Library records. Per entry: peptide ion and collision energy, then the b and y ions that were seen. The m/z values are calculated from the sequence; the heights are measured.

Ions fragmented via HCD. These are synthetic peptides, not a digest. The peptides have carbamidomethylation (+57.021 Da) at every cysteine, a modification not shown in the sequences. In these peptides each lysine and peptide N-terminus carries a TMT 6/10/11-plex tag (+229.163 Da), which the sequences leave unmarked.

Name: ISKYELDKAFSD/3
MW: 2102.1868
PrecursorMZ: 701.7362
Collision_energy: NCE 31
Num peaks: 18
221.0768 3 y2
343.2543 17 b1
368.1452 2 y3
394.2757 15 b3 2+
430.2863 3 b2
475.8074 11 b4 2+
540.3287 44 b5 2+
596.8707 13 b6 2+
654.3842 100 b7 2+
796.4402 34 y5
837.4612 3 y10 2+
868.5317 2 b9 2+
880.9772 22 y11 2+
911.4672 5 y6
1024.5513 9 y7
1079.6501 2 b5
1153.5939 3 y8
1316.6571 2 y9

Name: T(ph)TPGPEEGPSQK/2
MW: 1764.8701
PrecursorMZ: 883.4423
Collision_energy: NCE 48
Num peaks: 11
376.2757 100 y1
411.1842 36 b1
504.3343 37 y2
512.2319 5 b2
591.3663 16 y3
688.4191 50 y4
745.4406 63 y5
874.4832 15 y6
1003.5258 5 y7
1100.5785 11 y8
1157.6000 7 y9

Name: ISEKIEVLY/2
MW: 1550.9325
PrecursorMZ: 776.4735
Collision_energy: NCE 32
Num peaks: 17
182.0812 1 y1
295.1652 3 y2
343.2543 11 b1
430.2863 2 b2
458.7970 7 b4 2+
515.3391 12 b5 2+
559.3289 5 b3
579.8604 94 b6 2+
629.3946 100 b7 2+
685.9366 94 b8 2+
916.5868 2 b4
993.6182 4 y6
1029.6709 2 b5
1122.6608 2 y7
1158.7135 4 b6
1209.6929 12 y8
1257.7819 2 b7

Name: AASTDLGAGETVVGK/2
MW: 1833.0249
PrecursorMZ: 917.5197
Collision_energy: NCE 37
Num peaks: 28
301.2073 40 b1
372.2444 32 b2
376.2757 24 y1
433.2972 71 y2
459.2765 21 b3
532.3656 44 y3
560.3242 11 b4
631.4340 14 y4
675.3511 100 b5
732.4817 19 y5
788.4351 23 b6
845.4566 24 b7
861.5243 5 y6
916.4937 19 b8
918.5458 20 y7
973.5152 9 b9
989.5829 9 y8
1046.6044 21 y9
1102.5577 15 b10
1159.6884 19 y10
1203.6055 14 b11
1274.7153 8 y11
1302.6738 10 b12
1375.7631 4 y12
1401.7423 8 b13
1458.7638 3 b14
1462.7950 5 y13
1533.8322 5 y14

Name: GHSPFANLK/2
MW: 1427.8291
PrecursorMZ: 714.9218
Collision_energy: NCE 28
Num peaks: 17
287.1917 19 b1
376.2757 49 y1
424.2506 56 b2
470.7455 4 b7 2+
489.3598 15 y2
511.2826 94 b3
571.8296 11 y8 2+
603.4027 22 y3
674.4398 15 y4
755.4038 9 b5
821.5082 6 y5
826.4409 15 b6
918.5610 100 y6
940.4838 16 b7
1005.5930 48 y7
1053.5679 18 b8
1142.6520 14 y8

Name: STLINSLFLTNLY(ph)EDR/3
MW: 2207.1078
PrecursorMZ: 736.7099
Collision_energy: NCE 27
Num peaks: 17
175.1190 13 y1
419.1885 8 y3
445.1762 10 y6 2+
531.3340 18 b3
552.2421 17 y8 2+
625.7763 14 y9 2+
644.4180 27 b4
662.2181 38 y4
758.4610 21 b5
775.3022 29 y5
845.4930 54 b6
889.3452 61 y6
958.5771 67 b7
990.3928 100 y7
1103.4769 45 y8
1105.6455 24 b8
1250.5453 46 y9

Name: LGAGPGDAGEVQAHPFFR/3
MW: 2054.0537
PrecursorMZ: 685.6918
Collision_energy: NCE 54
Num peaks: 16
175.1190 33 y1
322.1874 9 y2
343.2543 39 b1
400.2757 62 b2
469.2558 6 y3
471.3128 64 b3
528.3343 100 b4
566.3085 27 y4
682.4086 9 b6
703.3674 3 y5
774.4045 2 y6
797.4355 41 b7
868.4726 5 b8
902.4631 1 y7
925.4941 6 b9
1054.5366 3 b10